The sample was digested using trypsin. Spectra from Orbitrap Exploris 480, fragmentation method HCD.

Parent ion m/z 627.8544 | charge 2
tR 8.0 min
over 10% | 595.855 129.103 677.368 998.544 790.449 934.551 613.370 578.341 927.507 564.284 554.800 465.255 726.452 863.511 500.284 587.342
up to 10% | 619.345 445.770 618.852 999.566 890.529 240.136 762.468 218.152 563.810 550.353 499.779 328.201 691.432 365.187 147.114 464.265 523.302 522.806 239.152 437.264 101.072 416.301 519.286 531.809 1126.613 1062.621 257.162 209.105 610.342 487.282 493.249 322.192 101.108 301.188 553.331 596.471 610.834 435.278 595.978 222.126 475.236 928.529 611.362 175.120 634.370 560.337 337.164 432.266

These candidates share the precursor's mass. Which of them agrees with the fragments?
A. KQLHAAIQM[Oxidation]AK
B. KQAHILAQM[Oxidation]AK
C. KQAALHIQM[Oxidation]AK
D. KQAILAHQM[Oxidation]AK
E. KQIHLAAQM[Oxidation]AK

KQAHILAQM[Oxidation]AK, choice B.

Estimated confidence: almost certain, 99%
Ion assignments:
mz,ion
595.855,precursor-CH4SO(2+)
129.103,y_1-H2O
677.368,y_6
998.544,y_9
790.449,y_7
934.551,y_9-CH4SO
613.370,y_6-CH4SO
578.341,b_5
927.507,y_8
564.284,y_5
554.800,b_10(2+)
465.255,b_4
726.452,y_7-CH4SO
863.511,y_8-CH4SO
500.284,y_5-CH4SO
619.345,precursor-NH3(2+)
445.770,b_8(2+)
618.852,precursor-H2O(2+)
890.529,b_8
240.136,b_2-NH3
762.468,b_7
218.152,y_2
563.810,y_10(2+)
550.353,a_5
499.779,y_9(2+)
328.201,b_3
691.432,b_6
365.187,y_3
147.114,y_1
464.265,y_8(2+)
239.152,b_2-H2O
437.264,a_4
101.072,imm. Q
519.286,b_9(2+)
531.809,y_10-CH4SO(2+)
1126.613,y_10
257.162,b_2
209.105,int AH
493.249,y_4
322.192,int AHI
101.108,a_1
301.188,y_3-CH4SO
435.278,int AHIL
475.236,y_4-H2O
560.337,b_5-H2O
337.164,int QAH